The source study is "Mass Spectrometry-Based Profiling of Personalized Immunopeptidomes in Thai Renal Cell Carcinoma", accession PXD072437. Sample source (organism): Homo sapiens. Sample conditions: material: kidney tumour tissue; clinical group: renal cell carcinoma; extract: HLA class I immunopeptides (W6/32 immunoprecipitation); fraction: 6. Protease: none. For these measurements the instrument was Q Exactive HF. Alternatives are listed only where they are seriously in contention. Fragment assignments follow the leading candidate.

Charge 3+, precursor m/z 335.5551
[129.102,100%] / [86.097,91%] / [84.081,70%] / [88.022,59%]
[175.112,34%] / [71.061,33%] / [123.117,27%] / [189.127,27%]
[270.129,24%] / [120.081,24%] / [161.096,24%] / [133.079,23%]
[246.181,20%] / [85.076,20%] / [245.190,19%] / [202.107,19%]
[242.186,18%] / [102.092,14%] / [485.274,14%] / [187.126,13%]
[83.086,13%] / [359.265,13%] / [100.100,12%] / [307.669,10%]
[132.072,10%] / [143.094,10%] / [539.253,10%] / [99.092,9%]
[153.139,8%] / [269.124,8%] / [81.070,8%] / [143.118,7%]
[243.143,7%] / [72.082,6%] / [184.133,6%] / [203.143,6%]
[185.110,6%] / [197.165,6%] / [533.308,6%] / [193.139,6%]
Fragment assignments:
246.181,y2 +KV
359.265,y3 +L
242.186,b2 +KI
533.308,b5 +FSG
72.082,imm V
84.081,imm K-NH3
86.097,imm L/I
120.081,imm F
Suggested sequence: KIFSGLLKV
Conf.: secure
Mods: none | Molecular formula: C49H85N11O11 | Share of listed intensity explained: 29% | Cleavages seen: 4 of 8 | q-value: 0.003 | Protein match: Stabilin-1 (STAB1, Q9NY15) | Location: 1738-1746 | Organism: Homo sapiens